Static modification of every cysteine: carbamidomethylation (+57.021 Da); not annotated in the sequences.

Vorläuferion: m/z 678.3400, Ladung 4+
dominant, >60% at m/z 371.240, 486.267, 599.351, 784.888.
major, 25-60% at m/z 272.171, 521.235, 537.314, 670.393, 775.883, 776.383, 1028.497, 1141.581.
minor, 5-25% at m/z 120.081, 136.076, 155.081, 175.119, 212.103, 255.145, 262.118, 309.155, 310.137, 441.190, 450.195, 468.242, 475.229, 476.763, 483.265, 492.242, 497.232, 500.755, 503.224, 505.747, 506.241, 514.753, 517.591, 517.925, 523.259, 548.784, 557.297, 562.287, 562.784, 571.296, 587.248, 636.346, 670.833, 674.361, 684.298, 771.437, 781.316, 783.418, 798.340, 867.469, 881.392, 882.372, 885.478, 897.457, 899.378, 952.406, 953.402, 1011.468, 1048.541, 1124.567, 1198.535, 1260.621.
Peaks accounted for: 175.12 is y_1 | 272.17 is y_2 | 371.24 is y_3 | 486.27 is y_4 | 599.35 is y_5 | 670.39 is y_6 | 771.44 is y_7 | 885.48 is y_8 | 1048.54 is y_9 | 1260.62 is y_11 | 784.89 is y_15²⁺ | 523.26 is b_5 | 636.35 is b_6 | 783.42 is b_7 | 897.46 is b_8 | 1028.50 is b_9 | 514.75 is b_9²⁺ | 1141.58 is b_10 | 571.30 is b_10²⁺ | 255.15 is y_2-NH3 | 867.47 is y_8-H2O | 670.83 is y_12-NH3²⁺ | 775.88 is y_15-H2O²⁺ | 506.24 is b_5-NH3 | 1011.47 is b_9-NH3 | 505.75 is b_9-H2O²⁺ | 562.29 is b_10-H2O²⁺ | 562.78 is b_10-NH3²⁺ | 155.08 is PG internal | 212.10 is PGG internal | 262.12 is FN internal | 309.16 is PGGP internal | 310.14 is PPD internal | 450.20 is YNTA internal | 521.24 is PGGPPD internal | 587.25 is PPDYN internal | 120.08 is imm(F) | 136.08 is imm(Y) | 776.38 is y_15-H2O²⁺ iso1
Peptide: GTNHLLFNMLPGGPPDYNTALDVPR isolated at M+1 (prob. 90%)
Monoisotopic mass: 2708.3381 Da; Share of listed intensity explained: 79%; Protein: Exostosin-2 (EXT2, Q93063); Organism: Homo sapiens; Measured neutral mass: 2709.331 Da (M+1 peak); Order taken from the database: G1-L5, P11-P14, P15-D16

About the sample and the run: Taxonomy: Homo sapiens. The enzyme used for digestion was trypsin. Fragmentation was done with HCD.